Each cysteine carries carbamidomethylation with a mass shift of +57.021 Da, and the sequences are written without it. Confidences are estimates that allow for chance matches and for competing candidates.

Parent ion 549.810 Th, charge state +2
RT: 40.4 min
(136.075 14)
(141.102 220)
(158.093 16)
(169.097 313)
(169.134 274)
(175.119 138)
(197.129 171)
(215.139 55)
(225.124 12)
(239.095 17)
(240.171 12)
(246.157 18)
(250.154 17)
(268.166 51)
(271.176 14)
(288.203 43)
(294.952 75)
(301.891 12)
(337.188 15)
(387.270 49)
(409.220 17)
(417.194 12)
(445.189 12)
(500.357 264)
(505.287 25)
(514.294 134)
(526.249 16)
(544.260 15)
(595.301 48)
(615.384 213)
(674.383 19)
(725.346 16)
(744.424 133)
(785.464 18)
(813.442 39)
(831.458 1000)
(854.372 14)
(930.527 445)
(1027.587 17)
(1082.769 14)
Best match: APVSEDLVIR (confidence 0.99)
Mods: none
Calculated mass: 1097.6081 Da
Matched intensity: 90%
Species: Homo sapiens
Order taken from the database: none
Labelled peaks:
831.458,y7
930.527,y8
169.097,b2
169.134,PV-CO internal
500.357,y4
141.102,a2
615.384,y5
197.129,PV internal
175.119,y1
514.294,y9²⁺
744.424,y6
268.166,b3
387.270,y3
288.203,y2
813.442,y7-H2O
505.287,y9-H2O²⁺
250.154,b3-H2O
1027.587,y9
158.093,y1-NH3
337.188,b4-H2O
271.176,y2-NH3
240.171,a3

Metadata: Origin (species): Homo sapiens. Fragmentation technique: HCD.